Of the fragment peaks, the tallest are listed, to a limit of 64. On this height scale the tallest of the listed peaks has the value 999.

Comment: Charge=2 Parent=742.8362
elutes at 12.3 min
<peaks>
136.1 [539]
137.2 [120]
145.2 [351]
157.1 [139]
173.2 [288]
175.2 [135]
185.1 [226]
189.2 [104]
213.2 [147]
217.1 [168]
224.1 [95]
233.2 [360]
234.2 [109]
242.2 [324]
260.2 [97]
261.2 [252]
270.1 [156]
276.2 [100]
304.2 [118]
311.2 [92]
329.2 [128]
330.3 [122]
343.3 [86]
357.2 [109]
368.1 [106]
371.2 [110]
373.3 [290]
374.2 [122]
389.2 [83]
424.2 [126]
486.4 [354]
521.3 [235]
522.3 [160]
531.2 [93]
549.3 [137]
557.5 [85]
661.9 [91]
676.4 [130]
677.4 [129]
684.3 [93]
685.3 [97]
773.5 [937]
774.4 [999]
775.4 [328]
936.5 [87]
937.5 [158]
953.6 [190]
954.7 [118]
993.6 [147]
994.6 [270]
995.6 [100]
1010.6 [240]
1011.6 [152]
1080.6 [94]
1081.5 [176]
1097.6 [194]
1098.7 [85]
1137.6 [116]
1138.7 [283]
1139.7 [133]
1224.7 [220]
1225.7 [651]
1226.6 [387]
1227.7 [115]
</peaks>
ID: YPSGSGYPSSETRP
How sure: 99%
Other contenders: none
Modifications: none; Calculated monoisotopic mass: 1483.6579 Da; Matched intensity: 24%; Bonds covered: 8 of 13; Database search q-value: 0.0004; Protein's organism: Apis mellifera; Measured neutral mass: 1483.658 Da; Order not fixed by the main ion series: Y1-P2, S9-E11, T12-P14
Peak labels:
- 773.5: y7
- 233.2: a2
- 373.3: y3
- 261.2: b2
- 521.3: a6
- 1224.7: y12
- 993.6: y9
- 549.3: b6
- 676.4: y6
- 1137.6: y11
- 1080.6: y10
- 531.2: b6-H2O
- 936.5: y8

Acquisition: In terms of species, the sample is from Apis mellifera. Recorded for this sample: material: hemocytes; extract: cell-surface tryptic shaving peptides. Enzyme used for proteolysis: trypsin. Fragmentation by HCD; spectra measured on Orbitrap Exploris 240. Fragment m/z values are accurate only to about 0.5.